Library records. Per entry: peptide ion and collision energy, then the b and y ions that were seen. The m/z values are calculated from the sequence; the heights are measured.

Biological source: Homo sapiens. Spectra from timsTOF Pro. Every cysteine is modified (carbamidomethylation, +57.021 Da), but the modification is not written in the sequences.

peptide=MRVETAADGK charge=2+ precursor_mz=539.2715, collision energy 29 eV
1. {"mz": 390.198, "int": 84} [y4]
2. {"mz": 461.235, "int": 31} [y5]
3. {"mz": 516.260, "int": 14} [b4]
4. {"mz": 562.283, "int": 73} [y6]
5. {"mz": 688.345, "int": 56} [b6]
6. {"mz": 691.326, "int": 38} [y7]
7. {"mz": 759.382, "int": 81} [b7]
8. {"mz": 790.394, "int": 33} [y8]
9. {"mz": 874.409, "int": 100} [b8]
10. {"mz": 931.430, "int": 14} [b9]

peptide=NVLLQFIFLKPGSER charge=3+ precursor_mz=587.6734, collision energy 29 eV
1. {"mz": 545.268, "int": 100} [y5]
2. {"mz": 597.338, "int": 47} [y10^2]
3. {"mz": 673.363, "int": 34} [y6]
4. {"mz": 717.909, "int": 61} [y12^2]
5. {"mz": 774.451, "int": 84} [y13^2]
6. {"mz": 786.447, "int": 34} [y7]
7. {"mz": 933.515, "int": 45} [y8]
8. {"mz": 1046.599, "int": 46} [y9]
9. {"mz": 1193.668, "int": 39} [y10]

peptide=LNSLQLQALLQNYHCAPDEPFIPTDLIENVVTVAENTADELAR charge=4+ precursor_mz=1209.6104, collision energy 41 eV
1. {"mz": 556.309, "int": 24} [b5]
2. {"mz": 669.393, "int": 83} [b6]
3. {"mz": 674.347, "int": 10} [y6]
4. {"mz": 797.452, "int": 12} [b7]
5. {"mz": 889.437, "int": 77} [y8]
6. {"mz": 934.478, "int": 100} [b16^2]
7. {"mz": 1018.480, "int": 21} [y9]
8. {"mz": 1089.517, "int": 47} [y10]
9. {"mz": 1222.715, "int": 22} [b11]
10. {"mz": 1227.099, "int": 44} [b21^2]
11. {"mz": 1283.642, "int": 90} [b22^2]
12. {"mz": 1289.633, "int": 34} [y12]
13. {"mz": 1336.758, "int": 13} [b12]
14. {"mz": 1388.702, "int": 10} [y13]

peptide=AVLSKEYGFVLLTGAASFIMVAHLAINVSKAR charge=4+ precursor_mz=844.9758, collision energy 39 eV
1. {"mz": 284.197, "int": 20} [b3]
2. {"mz": 424.729, "int": 52} [b8^2]
3. {"mz": 461.283, "int": 41} [y4]
4. {"mz": 498.263, "int": 50} [b9^2]
5. {"mz": 499.324, "int": 36} [b5]
6. {"mz": 547.798, "int": 74} [b10^2]
7. {"mz": 554.833, "int": 48} [y10^2]
8. {"mz": 560.352, "int": 44} [y5]
9. {"mz": 590.352, "int": 20} [y11^2]
10. {"mz": 604.340, "int": 39} [b11^2]
11. {"mz": 628.366, "int": 26} [b6]
12. {"mz": 660.882, "int": 18} [b12^2]
13. {"mz": 674.394, "int": 34} [y6]
14. {"mz": 705.406, "int": 24} [y13^2]
15. {"mz": 711.406, "int": 18} [b13^2]
16. {"mz": 761.948, "int": 62} [y14^2]
17. {"mz": 775.435, "int": 71} [b15^2]
18. {"mz": 787.478, "int": 48} [y7]
19. {"mz": 791.430, "int": 20} [b7]
20. {"mz": 835.482, "int": 34} [y15^2]
21. {"mz": 848.451, "int": 43} [b8]
22. {"mz": 854.469, "int": 29} [b17^2]
23. {"mz": 858.516, "int": 46} [y8]
24. {"mz": 878.998, "int": 36} [y16^2]
25. {"mz": 914.517, "int": 100} [y17^2]
26. {"mz": 950.035, "int": 23} [y18^2]
27. {"mz": 971.600, "int": 85} [y9]
28. {"mz": 978.546, "int": 38} [y19^2]
29. {"mz": 995.520, "int": 72} [b9]
30. {"mz": 1029.070, "int": 37} [y20^2]
31. {"mz": 1085.612, "int": 28} [y21^2]
32. {"mz": 1094.588, "int": 82} [b10]
33. {"mz": 1108.659, "int": 19} [y10]
34. {"mz": 1142.154, "int": 42} [y22^2]
35. {"mz": 1179.696, "int": 28} [y11]
36. {"mz": 1207.672, "int": 8} [b11]
37. {"mz": 1278.764, "int": 33} [y12]
38. {"mz": 1320.756, "int": 34} [b12]
39. {"mz": 1375.265, "int": 16} [y26^2]
40. {"mz": 1409.805, "int": 22} [y13]
41. {"mz": 1522.889, "int": 21} [y14]

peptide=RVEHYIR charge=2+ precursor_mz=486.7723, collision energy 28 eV
1. {"mz": 288.203, "int": 19} [y2]
2. {"mz": 451.266, "int": 62} [y3]
3. {"mz": 522.278, "int": 100} [b4]
4. {"mz": 588.325, "int": 52} [y4]
5. {"mz": 685.342, "int": 19} [b5]
6. {"mz": 717.368, "int": 62} [y5]
7. {"mz": 798.426, "int": 75} [b6]
8. {"mz": 816.436, "int": 83} [y6]

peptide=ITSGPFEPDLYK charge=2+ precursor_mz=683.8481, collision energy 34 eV
1. {"mz": 215.139, "int": 81} [b2]
2. {"mz": 310.176, "int": 45} [y2]
3. {"mz": 423.260, "int": 57} [y3]
4. {"mz": 538.287, "int": 26} [y4]
5. {"mz": 603.314, "int": 69} [b6]
6. {"mz": 635.340, "int": 100} [y5]
7. {"mz": 732.356, "int": 49} [b7]
8. {"mz": 764.383, "int": 41} [y6]
9. {"mz": 911.451, "int": 45} [y7]
10. {"mz": 1008.504, "int": 65} [y8]
11. {"mz": 1065.525, "int": 50} [y9]
12. {"mz": 1152.557, "int": 74} [y10]
13. {"mz": 1220.583, "int": 14} [b11]
14. {"mz": 1253.605, "int": 28} [y11]

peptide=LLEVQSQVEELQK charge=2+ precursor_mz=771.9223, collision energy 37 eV
1. {"mz": 227.175, "int": 72} [b2]
2. {"mz": 356.218, "int": 100} [b3]
3. {"mz": 455.286, "int": 20} [b4]
4. {"mz": 517.298, "int": 53} [y4]
5. {"mz": 583.345, "int": 47} [b5]
6. {"mz": 646.341, "int": 19} [y5]
7. {"mz": 745.409, "int": 9} [y6]
8. {"mz": 897.504, "int": 52} [b8]
9. {"mz": 960.500, "int": 22} [y8]
10. {"mz": 1088.558, "int": 41} [y9]
11. {"mz": 1187.627, "int": 32} [y10]
12. {"mz": 1316.669, "int": 19} [y11]

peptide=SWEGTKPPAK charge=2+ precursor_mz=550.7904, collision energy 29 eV
1. {"mz": 274.119, "int": 50} [b2]
2. {"mz": 315.203, "int": 30} [y3]
3. {"mz": 403.161, "int": 21} [b3]
4. {"mz": 412.255, "int": 100} [y4]
5. {"mz": 540.350, "int": 17} [y5]
6. {"mz": 641.398, "int": 5} [y6]
7. {"mz": 698.420, "int": 33} [y7]
8. {"mz": 827.462, "int": 31} [y8]

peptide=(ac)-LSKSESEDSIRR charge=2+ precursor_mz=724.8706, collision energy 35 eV
1. {"mz": 331.220, "int": 100} [y2]
2. {"mz": 674.336, "int": 55} [b6]
3. {"mz": 1078.512, "int": 83} [y9]
4. {"mz": 1118.521, "int": 64} [b10]
5. {"mz": 1206.607, "int": 75} [y10]

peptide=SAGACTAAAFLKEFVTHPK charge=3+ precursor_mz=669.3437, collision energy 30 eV
1. {"mz": 244.166, "int": 39} [y2]
2. {"mz": 287.135, "int": 41} [b4]
3. {"mz": 381.224, "int": 46} [y3]
4. {"mz": 429.229, "int": 81} [y7^2]
5. {"mz": 447.166, "int": 35} [b5]
6. {"mz": 482.272, "int": 40} [y4]
7. {"mz": 493.277, "int": 53} [y8^2]
8. {"mz": 581.341, "int": 22} [y5]
9. {"mz": 623.353, "int": 59} [y10^2]
10. {"mz": 658.872, "int": 24} [y11^2]
11. {"mz": 694.390, "int": 53} [y12^2]
12. {"mz": 728.409, "int": 9} [y6]
13. {"mz": 729.909, "int": 17} [y13^2]
14. {"mz": 780.433, "int": 100} [y14^2]
15. {"mz": 857.452, "int": 20} [y7]
16. {"mz": 860.448, "int": 29} [y15^2]
17. {"mz": 895.967, "int": 52} [y16^2]
18. {"mz": 924.477, "int": 53} [y17^2]
19. {"mz": 985.547, "int": 26} [y8]
20. {"mz": 1021.477, "int": 31} [b11]
21. {"mz": 1098.631, "int": 43} [y9]
22. {"mz": 1245.699, "int": 52} [y10]
23. {"mz": 1278.615, "int": 27} [b13]
24. {"mz": 1316.736, "int": 8} [y11]

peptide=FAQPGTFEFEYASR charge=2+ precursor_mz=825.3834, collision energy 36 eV
1. {"mz": 333.188, "int": 100} [y3]
2. {"mz": 347.171, "int": 46} [b3]
3. {"mz": 444.224, "int": 22} [b4]
4. {"mz": 496.251, "int": 49} [y4]
5. {"mz": 749.362, "int": 32} [b7]
6. {"mz": 901.405, "int": 37} [y7]
7. {"mz": 1149.521, "int": 28} [y9]
8. {"mz": 1303.595, "int": 38} [y11]

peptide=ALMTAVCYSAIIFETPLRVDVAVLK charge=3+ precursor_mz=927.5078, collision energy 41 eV
1. {"mz": 359.265, "int": 54} [y3]
2. {"mz": 417.217, "int": 100} [b4]
3. {"mz": 430.302, "int": 90} [y4]
4. {"mz": 488.254, "int": 40} [b5]
5. {"mz": 529.371, "int": 56} [y5]
6. {"mz": 587.322, "int": 60} [b6]
7. {"mz": 605.880, "int": 33} [y11^2]
8. {"mz": 936.054, "int": 83} [y17^2]
9. {"mz": 1017.585, "int": 31} [y18^2]
10. {"mz": 1068.485, "int": 37} [b10]
11. {"mz": 1097.601, "int": 51} [y19^2]
12. {"mz": 1147.135, "int": 69} [y20^2]
13. {"mz": 1182.653, "int": 77} [y21^2]
14. {"mz": 1233.177, "int": 93} [y22^2]
15. {"mz": 1298.698, "int": 33} [y23^2]